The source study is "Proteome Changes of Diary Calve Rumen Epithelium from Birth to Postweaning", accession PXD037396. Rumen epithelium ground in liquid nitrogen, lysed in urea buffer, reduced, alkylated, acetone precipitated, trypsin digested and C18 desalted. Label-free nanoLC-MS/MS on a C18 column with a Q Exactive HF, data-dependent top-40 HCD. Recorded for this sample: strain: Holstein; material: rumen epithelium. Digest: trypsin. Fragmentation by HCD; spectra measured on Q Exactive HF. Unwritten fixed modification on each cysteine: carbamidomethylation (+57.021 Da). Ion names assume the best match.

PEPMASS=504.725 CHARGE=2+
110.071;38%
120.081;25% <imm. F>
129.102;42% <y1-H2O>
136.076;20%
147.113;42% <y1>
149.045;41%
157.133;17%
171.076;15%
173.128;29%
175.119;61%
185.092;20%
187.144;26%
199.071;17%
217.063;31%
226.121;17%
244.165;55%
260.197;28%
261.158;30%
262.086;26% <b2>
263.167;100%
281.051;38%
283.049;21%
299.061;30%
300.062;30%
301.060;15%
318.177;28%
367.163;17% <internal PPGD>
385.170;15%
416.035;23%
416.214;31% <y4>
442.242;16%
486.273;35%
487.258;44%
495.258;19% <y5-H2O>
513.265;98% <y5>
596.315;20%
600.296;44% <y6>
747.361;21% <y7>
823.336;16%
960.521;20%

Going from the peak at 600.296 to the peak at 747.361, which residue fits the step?
Observed difference: 147.065. Matching residue: phenylalanine (F). Residue mass: 147.068.

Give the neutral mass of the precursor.
The expression (m/z − 1.00728) × 2 evaluates to 1007.435 Da.

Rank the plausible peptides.
M(ox)NFSPPGDK (secure)

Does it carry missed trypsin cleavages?
None were missed.